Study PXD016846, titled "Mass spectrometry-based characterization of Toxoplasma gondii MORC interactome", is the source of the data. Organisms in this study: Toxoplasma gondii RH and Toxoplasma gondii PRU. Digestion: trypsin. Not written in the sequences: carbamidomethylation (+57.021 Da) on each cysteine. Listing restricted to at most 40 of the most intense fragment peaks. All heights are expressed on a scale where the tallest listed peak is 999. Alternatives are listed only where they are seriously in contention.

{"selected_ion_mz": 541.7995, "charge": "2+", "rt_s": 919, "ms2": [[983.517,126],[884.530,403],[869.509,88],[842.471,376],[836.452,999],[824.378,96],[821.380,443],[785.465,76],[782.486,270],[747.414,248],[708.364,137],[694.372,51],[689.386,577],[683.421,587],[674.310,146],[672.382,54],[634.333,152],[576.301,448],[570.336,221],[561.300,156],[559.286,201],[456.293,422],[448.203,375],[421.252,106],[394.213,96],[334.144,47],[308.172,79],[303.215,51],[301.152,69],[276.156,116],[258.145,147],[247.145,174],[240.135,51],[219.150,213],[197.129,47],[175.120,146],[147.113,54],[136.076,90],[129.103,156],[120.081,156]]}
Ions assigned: 147.113 y1 +K | 276.156 y2 +E | 448.203 y4 +GD | 576.301 y5 +K | 689.386 y6 +L | 836.452 y7 +F | 983.517 y8 +F | 247.145 b2 +VF | 394.213 b3 +F | 129.103 y1-H2O | 258.145 y2-H2O | 219.150 a2 | 301.152 internal-KGD | 120.081 Imm-F
Candidates, best first:
#1 VFFLKGDEK (confidence 99%)
Elemental formula: C52H79N11O14
Calculated monoisotopic mass: 1081.5808 Da
Intensity explained: 44%
Bond coverage: 7 of 8
Observed mass: 1081.584 Da
Residues the ladder does not order: G6-D7